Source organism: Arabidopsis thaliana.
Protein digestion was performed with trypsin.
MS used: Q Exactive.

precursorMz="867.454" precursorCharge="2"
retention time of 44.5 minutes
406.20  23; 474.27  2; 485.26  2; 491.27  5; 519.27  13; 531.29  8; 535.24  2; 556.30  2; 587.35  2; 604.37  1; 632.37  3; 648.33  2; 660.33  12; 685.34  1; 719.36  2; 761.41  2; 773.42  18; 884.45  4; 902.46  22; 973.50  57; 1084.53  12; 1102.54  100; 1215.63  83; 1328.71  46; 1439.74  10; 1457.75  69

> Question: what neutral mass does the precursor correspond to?
1732.893 Da, which is the difference m/z − 1.00728 multiplied by 2.

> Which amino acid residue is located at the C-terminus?
R, arginine.

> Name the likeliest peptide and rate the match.
  YIELLEAEIEELNR - 0.99

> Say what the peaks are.
531.29	y(4)+
660.33	y(5)+ +E
773.42	y(6)+ +I
902.46	y(7)+ +E
973.50	y(8)+ +A
1102.54	y(9)+ +E
1215.63	y(10)+ +L
1328.71	y(11)+ +L
1457.75	y(12)+ +E
406.20	b(3)+ +YIE
632.37	b(5)+ +LL
761.41	b(6)+ +E
884.45	y(7)-H2O+
1084.53	y(9)-H2O+
1439.74	y(12)-H2O+
604.37	a(5)+
485.26	int. ELLE

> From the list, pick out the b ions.
b3, b5 and b6.